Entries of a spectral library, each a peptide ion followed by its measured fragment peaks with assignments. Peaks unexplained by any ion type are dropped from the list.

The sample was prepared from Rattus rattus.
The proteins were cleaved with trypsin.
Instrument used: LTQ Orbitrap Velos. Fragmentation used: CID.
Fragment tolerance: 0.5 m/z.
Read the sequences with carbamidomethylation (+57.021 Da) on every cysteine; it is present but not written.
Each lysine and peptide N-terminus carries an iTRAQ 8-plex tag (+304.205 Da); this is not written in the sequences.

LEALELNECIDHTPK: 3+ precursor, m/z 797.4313
418.38[21] [b1]
451.39[26] [y1]
452.36[5] [y1 iso1]
547.38[32] [b2]
548.36[100] [y2]
549.36[19] [y2 iso1]
608.74[9] [b8++]
618.41[16] [b3]
649.43[14] [y3]
731.53[18] [b4]
732.61[7] [b4 iso1]
757.03[5] [y10-H2O++]
766.06[8] [y10++]
768.57[13] [y4-H2O]
830.71[5] [y11++]
860.58[32] [b5]
861.57[13] [b5 iso1]
871.66[19] [b12++]
883.56[5] [y5-H2O]
901.52[16] [y5]
902.72[6] [y5 iso1]
922.27[48] [b13++ or y13++]
973.66[12] [b6]
974.67[6] [b6 iso1]
986.96[11] [y14++]
1087.65[12] [b7]
1216.71[12] [b8]
1217.73[6] [b8 iso1]
1489.77[7] [b10]
1490.76[5] [b10 iso1]
1604.76[24] [b11]
1605.80[21] [b11 iso1]
Confidence: near certain